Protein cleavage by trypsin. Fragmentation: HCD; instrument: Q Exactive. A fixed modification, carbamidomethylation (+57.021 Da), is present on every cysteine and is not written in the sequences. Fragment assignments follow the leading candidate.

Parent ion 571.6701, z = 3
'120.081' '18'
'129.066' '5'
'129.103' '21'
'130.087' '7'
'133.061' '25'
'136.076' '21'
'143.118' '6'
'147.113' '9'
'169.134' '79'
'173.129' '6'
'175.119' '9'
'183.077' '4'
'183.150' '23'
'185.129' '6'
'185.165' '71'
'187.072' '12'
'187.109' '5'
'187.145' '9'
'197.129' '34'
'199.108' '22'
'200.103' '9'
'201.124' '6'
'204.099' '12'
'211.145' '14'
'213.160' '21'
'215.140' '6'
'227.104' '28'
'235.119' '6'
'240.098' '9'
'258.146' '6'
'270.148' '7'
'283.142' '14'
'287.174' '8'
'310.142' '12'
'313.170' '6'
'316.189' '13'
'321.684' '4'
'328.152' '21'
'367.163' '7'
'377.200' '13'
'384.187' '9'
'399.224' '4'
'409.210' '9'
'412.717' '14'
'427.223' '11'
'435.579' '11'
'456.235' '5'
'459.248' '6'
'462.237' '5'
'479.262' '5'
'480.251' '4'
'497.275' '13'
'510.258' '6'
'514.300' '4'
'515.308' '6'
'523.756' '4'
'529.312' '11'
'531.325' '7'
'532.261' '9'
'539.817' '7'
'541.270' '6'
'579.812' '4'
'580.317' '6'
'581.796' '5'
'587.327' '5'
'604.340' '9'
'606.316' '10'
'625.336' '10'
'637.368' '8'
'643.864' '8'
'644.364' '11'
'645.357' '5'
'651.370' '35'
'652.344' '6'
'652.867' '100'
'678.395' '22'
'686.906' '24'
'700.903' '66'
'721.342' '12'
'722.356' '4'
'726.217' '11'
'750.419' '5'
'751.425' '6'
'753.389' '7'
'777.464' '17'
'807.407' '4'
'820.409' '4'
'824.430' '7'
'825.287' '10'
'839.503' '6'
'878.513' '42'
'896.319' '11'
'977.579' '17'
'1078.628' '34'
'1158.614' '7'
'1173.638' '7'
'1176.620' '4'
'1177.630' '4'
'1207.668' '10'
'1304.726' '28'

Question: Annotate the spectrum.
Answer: 147.113 y1+ +K, 531.325 y4+ +RVE, 678.395 y5+ +F, 777.464 y6+ +V, 878.513 y7+ +T, 977.579 y8+ +V, 1078.628 y9+ +T, 539.817 y9++, 1207.668 y10+ +E, 604.340 y10++, 1304.726 y11+ +P, 652.867 y11++, 213.160 b2+ +LV, 129.103 y1-H2O+, 130.087 y1-NH3+, 258.146 y2-H2O+, 514.300 y4-NH3+, 643.864 y11-H2O++, 185.165 a2+, 310.142 int. PET-H2O, 328.152 int. PET, 427.223 int. VPET, 120.081 imm. F, 644.364 y11-H2O++ M+1

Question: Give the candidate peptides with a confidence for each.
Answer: LVPVPETVTVFRVEK (confidence 0.99)